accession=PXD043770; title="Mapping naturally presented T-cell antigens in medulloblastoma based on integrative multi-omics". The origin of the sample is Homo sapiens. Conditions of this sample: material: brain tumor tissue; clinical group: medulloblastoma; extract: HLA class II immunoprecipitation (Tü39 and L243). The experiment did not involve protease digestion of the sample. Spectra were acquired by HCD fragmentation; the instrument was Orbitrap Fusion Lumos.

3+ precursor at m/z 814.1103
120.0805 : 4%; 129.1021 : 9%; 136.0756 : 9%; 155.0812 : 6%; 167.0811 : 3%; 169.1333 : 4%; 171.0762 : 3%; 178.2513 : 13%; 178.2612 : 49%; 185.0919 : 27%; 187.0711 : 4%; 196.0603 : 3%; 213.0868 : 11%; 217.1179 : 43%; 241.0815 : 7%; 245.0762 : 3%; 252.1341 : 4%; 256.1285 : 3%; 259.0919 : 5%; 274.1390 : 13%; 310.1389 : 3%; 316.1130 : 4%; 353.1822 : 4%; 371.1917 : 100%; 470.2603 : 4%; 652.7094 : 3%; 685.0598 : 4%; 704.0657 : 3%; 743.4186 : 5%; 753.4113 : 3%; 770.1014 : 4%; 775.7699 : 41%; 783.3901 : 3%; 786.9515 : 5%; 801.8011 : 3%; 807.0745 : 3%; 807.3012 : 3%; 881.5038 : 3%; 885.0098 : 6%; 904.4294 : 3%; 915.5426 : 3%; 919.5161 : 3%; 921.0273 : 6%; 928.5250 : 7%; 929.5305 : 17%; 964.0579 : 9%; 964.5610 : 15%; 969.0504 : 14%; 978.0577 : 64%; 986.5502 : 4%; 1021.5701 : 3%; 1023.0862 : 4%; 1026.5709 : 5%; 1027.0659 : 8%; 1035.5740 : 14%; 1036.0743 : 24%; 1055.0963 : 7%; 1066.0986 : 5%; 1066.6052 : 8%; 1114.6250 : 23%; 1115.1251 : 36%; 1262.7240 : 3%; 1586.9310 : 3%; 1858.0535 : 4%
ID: DPPSSPVKGYRIVYKPVSVPGPT, medium; or DPPSSVPKGYRIVYKPVSVPGPT, very low
Two adjacent residues could be the other way round.
Neutral mass: 2439.309 Da
Assignments, assuming the first: y2 (217.1179), y3 (274.1390), y4 (371.1917), y5 (470.2603), y8 (753.4113), y9 (881.5038), y20^2 (1066.0986), y21^2 (1114.6250), y21^3 (743.4186), y22^3 (775.7699), b2 (213.0868), b3 (310.1389), b19^2 (1035.5740), y3-H2O (256.1285), y4-H2O (353.1822), b19-NH3^2 (1027.0659), a2 (185.0919), int(PGP) (252.1341), immonium Y (136.0756), b19^2 iso1 (1036.0743), y20^2 iso1 (1066.6052), y21^2 iso1 (1115.1251)